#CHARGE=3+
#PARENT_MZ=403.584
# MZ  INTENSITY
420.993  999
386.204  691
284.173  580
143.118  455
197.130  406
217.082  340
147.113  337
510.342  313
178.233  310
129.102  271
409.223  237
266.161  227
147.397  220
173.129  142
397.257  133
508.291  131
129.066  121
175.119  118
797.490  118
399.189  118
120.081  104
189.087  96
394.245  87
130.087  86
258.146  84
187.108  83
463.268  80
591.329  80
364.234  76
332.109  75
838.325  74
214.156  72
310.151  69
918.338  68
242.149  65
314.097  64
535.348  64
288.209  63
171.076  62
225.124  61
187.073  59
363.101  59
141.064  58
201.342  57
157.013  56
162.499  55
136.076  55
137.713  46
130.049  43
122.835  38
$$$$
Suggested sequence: QLGISTVLIHK [99%]
Molecular formula: C55H97N15O15; Calculated monoisotopic mass: 1207.7289 Da; Neutral mass: 1207.730 Da; Residues the ladder does not order: Q1-L2, G3-I4, S5-V7
Assignments:
* 284.173 = y2
* 147.113 = y1
* 510.342 = y4
* 129.102 = y1-18
* 266.161 = y2-18
* 397.257 = y3
* 797.490 = y7
* 394.245 = b4-18
* 130.087 = y1-17
* 258.146 = int. GIS
* 364.234 = int. LIH
* 214.156 = a2
* 242.149 = b2
* 225.124 = b2-17

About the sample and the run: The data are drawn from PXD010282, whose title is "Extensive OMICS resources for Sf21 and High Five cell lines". Species listed for the study: Spodoptera frugiperda and Trichoplusia ni. Experimental condition: strain: High Five; material: cells; extract: tryptic peptides, high pH reversed-phase prefractionated; method: MaxQuant Andromeda peak list, HCD FTMS. Digestion: trypsin. Where isotope peaks gave a fragment's charge, it was converted to its singly charged m/z.